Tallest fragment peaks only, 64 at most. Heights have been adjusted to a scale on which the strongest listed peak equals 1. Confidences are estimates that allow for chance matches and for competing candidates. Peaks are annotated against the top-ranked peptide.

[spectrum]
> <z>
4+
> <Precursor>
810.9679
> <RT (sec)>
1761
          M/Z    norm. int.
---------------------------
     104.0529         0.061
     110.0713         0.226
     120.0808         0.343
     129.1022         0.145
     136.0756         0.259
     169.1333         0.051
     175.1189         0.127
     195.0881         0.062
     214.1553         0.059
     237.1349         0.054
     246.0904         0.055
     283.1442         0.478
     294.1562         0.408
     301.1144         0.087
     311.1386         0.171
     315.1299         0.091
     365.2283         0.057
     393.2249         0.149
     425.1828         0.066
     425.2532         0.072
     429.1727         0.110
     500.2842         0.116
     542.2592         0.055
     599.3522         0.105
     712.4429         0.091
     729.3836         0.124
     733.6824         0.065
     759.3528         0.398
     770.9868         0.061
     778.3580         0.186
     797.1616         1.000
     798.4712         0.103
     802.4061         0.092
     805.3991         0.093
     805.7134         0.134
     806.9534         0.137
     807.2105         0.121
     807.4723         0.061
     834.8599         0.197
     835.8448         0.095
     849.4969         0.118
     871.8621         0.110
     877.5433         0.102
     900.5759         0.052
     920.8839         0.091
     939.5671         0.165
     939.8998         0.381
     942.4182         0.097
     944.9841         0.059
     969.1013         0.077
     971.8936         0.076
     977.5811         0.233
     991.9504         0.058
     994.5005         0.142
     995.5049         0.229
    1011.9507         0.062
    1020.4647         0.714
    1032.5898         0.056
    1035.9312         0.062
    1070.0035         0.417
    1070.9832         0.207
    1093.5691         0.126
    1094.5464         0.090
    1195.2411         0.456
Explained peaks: y1 +R = 175.1189; y4 +PVE = 500.2842; y5 +V = 599.3522; y6 +L = 712.4429; y7 +H = 849.4969; y7++ = 425.2532; y15++ = 900.5759; y16++ +H = 969.1013; y20++ = 1195.2411; y20+++ = 797.1616; y21+++ +I = 834.8599; y22+++ +Q = 877.5433; y24+++ +GE = 939.5671; y25+++ +N = 977.5811; b2 +FY = 311.1386; b3 +N = 425.1828; a2 = 283.1442; int. NGE = 301.1144; int. GEQ = 315.1299; int. NGEQ = 429.1727; Imm-H = 110.0713; Imm-F = 120.0808; Imm-Y = 136.0756; y24+++ isotope = 939.8998
Peptide: FYNGEQIPLELHKVRVVQKLHLVPVER
Reliability: 0.90
PTMs: none; Calculated mass: 3239.8295 Da; Mass error: +4.0 ppm; Protein match: Tryptophanase (Amuc_1995, B2UP35); Species: Akkermansia muciniphila; Neutral mass: 3239.842 Da

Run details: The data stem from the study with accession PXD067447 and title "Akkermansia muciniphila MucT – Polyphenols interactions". Source species: Akkermansia muciniphila ATCC BAA-835. Sample details: strain: MucT (ATCC BAA-835); material: cells; medium: basal medium; treatment: vehicle control; time: 12 h. Protease: trypsin. Instrument: Orbitrap Exploris 480; fragmentation: HCD.